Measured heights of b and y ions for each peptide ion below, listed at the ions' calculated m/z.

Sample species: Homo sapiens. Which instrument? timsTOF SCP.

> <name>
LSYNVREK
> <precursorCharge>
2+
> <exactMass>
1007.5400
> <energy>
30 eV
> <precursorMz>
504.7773
276.155 ... 41 "y(2)"
432.257 ... 75 "y(3)"
531.325 ... 87 "y(4)"
577.298 ... 72 "b(5)"
645.368 ... 91 "y(5)"
733.399 ... 91 "b(6)"
808.431 ... 100 "y(6)"
862.442 ... 71 "b(7)"
895.463 ... 45 "y(7)"
END

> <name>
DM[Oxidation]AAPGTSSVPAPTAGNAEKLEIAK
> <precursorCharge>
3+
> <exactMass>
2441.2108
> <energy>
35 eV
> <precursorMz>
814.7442
263.070 ... 31 "b(2)"
334.107 ... 48 "b(3)"
405.144 ... 100 "b(4)"
502.197 ... 10 "b(5)"
559.218 ... 25 "b(6)"
671.372 ... 21 "y(13)^2+"
755.417 ... 22 "y(15)^2+"
848.467 ... 22 "y(17)^2+"
891.983 ... 28 "y(18)^2+"
971.018 ... 31 "y(20)^2+"
1019.544 ... 21 "y(21)^2+"
1055.063 ... 30 "y(22)^2+"
1072.600 ... 12 "y(10)"
END

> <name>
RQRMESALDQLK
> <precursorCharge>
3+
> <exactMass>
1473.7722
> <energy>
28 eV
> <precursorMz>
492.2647
260.197 ... 12 "y(2)"
388.255 ... 19 "y(3)"
394.695 ... 6 "b(6)^2+"
430.214 ... 25 "b(7)^2+"
441.268 ... 17 "b(3)"
452.243 ... 26 "y(8)^2+"
486.756 ... 34 "b(8)^2+"
503.282 ... 24 "y(4)"
544.269 ... 100 "b(9)^2+"
572.309 ... 9 "b(4)"
608.299 ... 57 "b(10)^2+"
616.366 ... 15 "y(5)"
664.841 ... 22 "b(11)^2+"
687.404 ... 2 "y(6)"
701.351 ... 7 "b(5)"
859.420 ... 20 "b(7)"
END

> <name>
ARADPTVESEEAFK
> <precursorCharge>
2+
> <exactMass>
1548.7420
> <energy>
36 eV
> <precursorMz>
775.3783
414.210 ... 72 "b(4)"
711.378 ... 50 "b(7)"
840.421 ... 70 "b(8)"
1136.547 ... 100 "y(10)"
1256.575 ... 34 "b(12)"
END

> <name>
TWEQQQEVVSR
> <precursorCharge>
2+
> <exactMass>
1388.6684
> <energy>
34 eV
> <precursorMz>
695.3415
262.151 ... 38 "y(2)"
288.134 ... 100 "b(2)"
361.219 ... 88 "y(3)"
417.177 ... 42 "b(3)"
460.288 ... 40 "y(4)"
545.235 ... 36 "b(4)"
589.330 ... 27 "y(5)"
673.294 ... 33 "b(5)"
717.389 ... 45 "y(6)"
801.353 ... 25 "b(6)"
845.448 ... 40 "y(7)"
930.395 ... 8 "b(7)"
973.506 ... 40 "y(8)"
1102.549 ... 33 "y(9)"
1128.532 ... 21 "b(9)"
END

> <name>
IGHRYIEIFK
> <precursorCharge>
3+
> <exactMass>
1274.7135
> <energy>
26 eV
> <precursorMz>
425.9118
294.181 ... 66 "y(2)"
314.172 ... 27 "b(5)^2+"
370.714 ... 57 "b(6)^2+"
406.731 ... 40 "y(6)^2+"
407.265 ... 54 "y(3)"
435.235 ... 62 "b(7)^2+"
464.273 ... 48 "b(4)"
484.782 ... 48 "y(7)^2+"
536.308 ... 54 "y(4)"
553.311 ... 40 "y(8)^2+"
565.311 ... 44 "b(9)^2+"
581.822 ... 100 "y(9)^2+"
627.336 ... 67 "b(5)"
649.392 ... 39 "y(5)"
740.420 ... 48 "b(6)"
869.463 ... 31 "b(7)"
982.547 ... 13 "b(8)"
END